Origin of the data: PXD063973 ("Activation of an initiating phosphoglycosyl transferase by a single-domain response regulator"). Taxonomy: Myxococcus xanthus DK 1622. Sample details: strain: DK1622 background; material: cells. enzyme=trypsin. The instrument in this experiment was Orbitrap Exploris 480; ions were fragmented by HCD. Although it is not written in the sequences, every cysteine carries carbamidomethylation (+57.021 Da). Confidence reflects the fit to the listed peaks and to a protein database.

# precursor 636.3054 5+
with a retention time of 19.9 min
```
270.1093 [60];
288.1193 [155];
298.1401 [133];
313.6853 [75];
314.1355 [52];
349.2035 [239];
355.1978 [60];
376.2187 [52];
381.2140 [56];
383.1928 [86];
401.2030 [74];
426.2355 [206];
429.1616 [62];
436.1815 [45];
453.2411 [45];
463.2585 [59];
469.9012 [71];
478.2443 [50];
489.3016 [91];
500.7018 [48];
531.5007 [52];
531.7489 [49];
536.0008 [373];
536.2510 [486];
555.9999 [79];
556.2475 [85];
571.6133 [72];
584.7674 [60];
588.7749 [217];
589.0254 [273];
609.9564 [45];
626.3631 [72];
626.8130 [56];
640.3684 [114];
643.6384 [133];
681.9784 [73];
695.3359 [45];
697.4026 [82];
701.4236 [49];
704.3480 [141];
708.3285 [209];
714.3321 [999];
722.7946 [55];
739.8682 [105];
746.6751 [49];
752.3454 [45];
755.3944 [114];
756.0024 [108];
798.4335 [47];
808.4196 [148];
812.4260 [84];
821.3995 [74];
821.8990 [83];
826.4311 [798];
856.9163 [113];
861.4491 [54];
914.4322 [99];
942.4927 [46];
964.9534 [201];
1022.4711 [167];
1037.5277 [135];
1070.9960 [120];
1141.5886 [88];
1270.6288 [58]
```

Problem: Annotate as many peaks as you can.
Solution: 376.2187 y3; 489.3016 y4; 313.6853 y5++; 697.4026 y6; 349.2035 y6++; 812.4260 y7; 463.2585 y8++; 1141.5886 y10; 1270.6288 y11; 704.3480 y12++; 469.9012 y12+++; 739.8682 y13++; 821.3995 y14++; 856.9163 y15++; 571.6133 y15+++; 914.4322 y16++; 609.9564 y16+++; 964.9534 y17++; 643.6384 y17+++; 1022.4711 y18++; 681.9784 y18+++; 1070.9960 y19++; 714.3321 y19+++; 752.3454 y20+++; 288.1193 b3; 401.2030 b4; 755.3944 b7; 826.4311 b8; 1037.5277 b10; 626.8130 y11-H2O++; 695.3359 y12-H2O++; 270.1093 b3-H2O; 383.1928 b4-H2O; 808.4196 b8-H2O; 453.2411 b9-H2O++; 798.4335 a8; 298.1401 int(PEA); 314.1355 int(PDT); 355.1978 int(KPE); 426.2355 int(KPEA); 429.1616 int(PDTD); 821.8990 y14++ isotope

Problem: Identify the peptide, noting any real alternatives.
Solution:
#1 ADTLKPEAPNPDTDAYAHESELDAHLQTK - almost certain, 99%

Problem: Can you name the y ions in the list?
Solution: y3, y4, y5, y6, y7, y8, y10, y11, y12, y13, y14, y15, y16, y17, y18, y19 and y20.